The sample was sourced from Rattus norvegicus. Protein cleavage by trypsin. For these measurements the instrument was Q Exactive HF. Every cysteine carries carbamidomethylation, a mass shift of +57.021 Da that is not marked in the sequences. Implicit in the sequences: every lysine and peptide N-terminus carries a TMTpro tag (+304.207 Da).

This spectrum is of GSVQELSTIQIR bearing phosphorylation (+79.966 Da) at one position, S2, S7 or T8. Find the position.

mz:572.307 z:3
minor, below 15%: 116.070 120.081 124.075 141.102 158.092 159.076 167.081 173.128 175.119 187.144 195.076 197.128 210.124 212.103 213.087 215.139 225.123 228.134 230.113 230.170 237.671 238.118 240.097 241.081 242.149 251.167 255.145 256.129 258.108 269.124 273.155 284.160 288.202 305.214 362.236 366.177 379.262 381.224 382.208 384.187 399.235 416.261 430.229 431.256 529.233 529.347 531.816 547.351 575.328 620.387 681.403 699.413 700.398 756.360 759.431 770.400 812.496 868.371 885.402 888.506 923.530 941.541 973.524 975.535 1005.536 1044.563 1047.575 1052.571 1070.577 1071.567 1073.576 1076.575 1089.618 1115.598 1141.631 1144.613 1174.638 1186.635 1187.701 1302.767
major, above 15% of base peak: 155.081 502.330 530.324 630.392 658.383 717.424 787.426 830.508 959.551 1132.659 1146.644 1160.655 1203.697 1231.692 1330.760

Agreement with y6 at 717.424, y7 at 830.508 and y8 at 959.551 is found for S2 but not for S7. Ion evidence (y5 at 630.392, y6 at 717.424 and y7 at 830.508) fits S2, not T8. Site = S2; peptide = GS[+79.9663]VQELSTIQIR.

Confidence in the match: very strong
Annotated peaks:
- y1-NH3, 158.092
- y1, 175.119
- y2, 288.202
- intact tag, 305.214
- b1, 362.236
- y3-NH3, 399.235
- y3, 416.261
- internal STIQ, 430.229
- b2-H3PO4, 431.256
- b2, 529.233
- y4, 529.347
- b3-H3PO4, 530.324
- y5, 630.392
- b4-H3PO4, 658.383
- y6-H2O, 699.413
- y6-NH3, 700.398
- y6, 717.424
- b4, 756.360
- b5-H3PO4, 787.426
- y7-H2O, 812.496
- y7, 830.508
- b5-NH3, 868.371
- b5, 885.402
- y8-H2O, 941.541
- y8, 959.551
- y9-NH3, 1070.577